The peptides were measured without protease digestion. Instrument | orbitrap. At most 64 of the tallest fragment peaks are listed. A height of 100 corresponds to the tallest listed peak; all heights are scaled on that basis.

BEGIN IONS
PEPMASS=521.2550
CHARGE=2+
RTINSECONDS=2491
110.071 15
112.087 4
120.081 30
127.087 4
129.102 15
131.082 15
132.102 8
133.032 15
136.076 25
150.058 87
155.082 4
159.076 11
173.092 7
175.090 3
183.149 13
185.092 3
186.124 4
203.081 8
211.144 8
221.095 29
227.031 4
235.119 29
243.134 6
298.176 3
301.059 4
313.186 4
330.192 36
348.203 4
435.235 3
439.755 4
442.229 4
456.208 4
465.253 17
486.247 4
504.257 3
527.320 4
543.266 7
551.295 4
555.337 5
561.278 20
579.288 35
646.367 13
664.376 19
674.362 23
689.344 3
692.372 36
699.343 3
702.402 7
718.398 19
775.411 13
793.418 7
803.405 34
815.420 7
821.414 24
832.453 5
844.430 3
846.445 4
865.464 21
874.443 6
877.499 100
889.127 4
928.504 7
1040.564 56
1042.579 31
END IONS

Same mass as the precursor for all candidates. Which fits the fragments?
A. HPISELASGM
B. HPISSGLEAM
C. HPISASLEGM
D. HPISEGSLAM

It's B: HPISSGLEAM.

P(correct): 0.99
Fragment ions: immonium H (110.071) | y1 (150.058) | internal PI-28 (183.149) | internal PI (211.144) | y2 (221.095) | b2 (235.119) | internal LE (243.134) | internal PIS (298.176) | b3-18 (330.192) | b3 (348.203) | b4 (435.235) | internal PISSG (442.229) | b5-18 (504.257) | a6 (551.295) | b6-18 (561.278) | b6 (579.288) | a7 (664.376) | b7-18 (674.362) | b7 (692.372) | a8 (793.418) | b8-18 (803.405) | b8 (821.414) | b9-18 (874.443)